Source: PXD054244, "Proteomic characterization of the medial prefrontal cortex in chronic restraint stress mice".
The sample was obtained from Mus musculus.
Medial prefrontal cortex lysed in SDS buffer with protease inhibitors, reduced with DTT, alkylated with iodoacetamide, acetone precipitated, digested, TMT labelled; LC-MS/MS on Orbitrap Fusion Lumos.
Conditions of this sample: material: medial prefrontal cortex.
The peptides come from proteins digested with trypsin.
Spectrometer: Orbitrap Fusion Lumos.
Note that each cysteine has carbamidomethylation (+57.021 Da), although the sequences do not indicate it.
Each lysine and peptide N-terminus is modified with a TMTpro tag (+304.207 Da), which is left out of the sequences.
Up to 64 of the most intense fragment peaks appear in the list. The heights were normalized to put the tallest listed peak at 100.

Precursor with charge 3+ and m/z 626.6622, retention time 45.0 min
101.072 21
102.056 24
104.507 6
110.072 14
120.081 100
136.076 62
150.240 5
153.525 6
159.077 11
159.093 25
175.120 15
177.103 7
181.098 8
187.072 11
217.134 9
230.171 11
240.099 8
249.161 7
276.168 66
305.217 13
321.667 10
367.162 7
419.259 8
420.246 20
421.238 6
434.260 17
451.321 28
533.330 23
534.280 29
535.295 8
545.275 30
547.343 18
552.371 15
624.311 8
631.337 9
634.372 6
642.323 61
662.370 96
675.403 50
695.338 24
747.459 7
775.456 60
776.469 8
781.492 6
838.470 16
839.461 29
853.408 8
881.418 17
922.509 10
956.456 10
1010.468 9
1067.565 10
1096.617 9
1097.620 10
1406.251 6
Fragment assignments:
175.120,y1 +R
276.168,y2 +T
545.275,y5 +PGD
642.323,y6 +P
321.667,y6^2+
956.456,y9 +GEQ
420.246,b1 +D
533.330,b2 +L
662.370,b3 +E
775.456,b4 +L
922.509,b5 +F
624.311,y6-H2O
881.418,y8-H2O
634.372,a3
747.459,a4
159.077,int(GE-CO)
187.072,int(GE)
367.162,int(PPGD)
101.072,imm. Q
102.056,imm. E
120.081,imm. F
305.217,intact tag
Best candidate: DLELFGEQPPGDTR (very high, 99%)
PTMs: only the fixed ones
Elemental formula: C76[13C]7H129N19[15N]2O28
Calculated mass: 1876.9491 Da
Intensity explained: 56%
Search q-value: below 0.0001
Species: Mus musculus
Measured neutral mass: 1876.965 Da
Residues the ladder does not order: G6-Q8, P10-D12